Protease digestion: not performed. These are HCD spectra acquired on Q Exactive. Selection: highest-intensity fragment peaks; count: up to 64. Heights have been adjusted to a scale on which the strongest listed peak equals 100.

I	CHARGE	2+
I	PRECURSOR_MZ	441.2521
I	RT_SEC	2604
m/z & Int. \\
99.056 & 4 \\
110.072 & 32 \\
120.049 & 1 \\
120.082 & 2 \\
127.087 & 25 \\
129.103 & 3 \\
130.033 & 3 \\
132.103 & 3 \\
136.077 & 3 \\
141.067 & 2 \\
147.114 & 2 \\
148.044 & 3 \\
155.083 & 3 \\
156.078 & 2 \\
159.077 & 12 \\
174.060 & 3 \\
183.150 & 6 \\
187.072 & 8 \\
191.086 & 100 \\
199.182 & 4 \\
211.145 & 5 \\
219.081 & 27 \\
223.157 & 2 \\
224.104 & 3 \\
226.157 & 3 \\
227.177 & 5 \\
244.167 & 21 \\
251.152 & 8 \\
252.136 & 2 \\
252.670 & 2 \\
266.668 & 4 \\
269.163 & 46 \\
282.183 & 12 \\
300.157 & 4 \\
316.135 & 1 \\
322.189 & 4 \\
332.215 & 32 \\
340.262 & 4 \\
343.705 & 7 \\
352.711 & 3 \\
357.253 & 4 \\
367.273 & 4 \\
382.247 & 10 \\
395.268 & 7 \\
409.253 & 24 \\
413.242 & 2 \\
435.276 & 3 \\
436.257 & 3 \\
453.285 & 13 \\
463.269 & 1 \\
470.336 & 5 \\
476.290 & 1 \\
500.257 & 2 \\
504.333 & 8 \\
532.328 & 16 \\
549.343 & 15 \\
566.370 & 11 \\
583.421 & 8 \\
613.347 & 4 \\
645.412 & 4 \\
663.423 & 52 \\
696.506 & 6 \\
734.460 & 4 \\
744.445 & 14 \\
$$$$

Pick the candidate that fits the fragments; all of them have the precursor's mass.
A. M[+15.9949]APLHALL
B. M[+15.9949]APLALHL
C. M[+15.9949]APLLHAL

B, i.e. M[+15.9949]APLALHL.

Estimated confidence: almost certain
Explained peaks: 110.072 (H immonium), 120.049 (a1), 132.103 (y1), 155.083 (b2-CH4SO), 183.150 (int. PL-CO), 191.086 (a2), 211.145 (int. PL), 219.081 (b2), 251.152 (y2-H2O), 252.136 (b3-CH4SO), 269.163 (y2), 282.183 (int. APL), 316.135 (b3), 322.189 (int. ALH), 332.215 (y6(2+)), 382.247 (y3), 395.268 (int. PLAL), 409.253 (precursor-CH4SO(2+)), 435.276 (y4-H2O), 436.257 (b5-CH4SO), 453.285 (y4), 500.257 (b5), 532.328 (int. PLALH), 549.343 (b6-CH4SO), 566.370 (y5), 613.347 (b6), 663.423 (y6), 734.460 (y7)